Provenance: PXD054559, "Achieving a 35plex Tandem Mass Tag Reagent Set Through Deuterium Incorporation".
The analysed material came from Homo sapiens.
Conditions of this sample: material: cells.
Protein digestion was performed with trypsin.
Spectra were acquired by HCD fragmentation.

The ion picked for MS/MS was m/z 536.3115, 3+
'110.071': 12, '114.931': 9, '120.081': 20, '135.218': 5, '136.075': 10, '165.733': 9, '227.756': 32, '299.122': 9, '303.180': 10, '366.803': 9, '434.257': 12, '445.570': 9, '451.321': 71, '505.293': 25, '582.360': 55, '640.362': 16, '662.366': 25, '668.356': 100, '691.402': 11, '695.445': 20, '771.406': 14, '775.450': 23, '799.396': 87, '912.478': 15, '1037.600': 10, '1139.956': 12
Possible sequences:
  (tmtpro)-EAYMLLMK(tmtpro)	0.99
Elemental formula: C61[13C]14H125N11[15N]4O18S2
Monoisotopic mass: 1605.9120 Da
Error: +0.4 ppm
Bonds covered: 7 of 7
Species: Homo sapiens
Order not fixed by the main ion series: none
Assigned peaks: imm(Y) (136.075) | b1 (434.257) | y1 (451.321) | b2 (505.293) | y2 (582.360) | a3 (640.362) | b3 (668.356) | y3 (695.445) | a4 (771.406) | b4 (799.396) | b5 (912.478)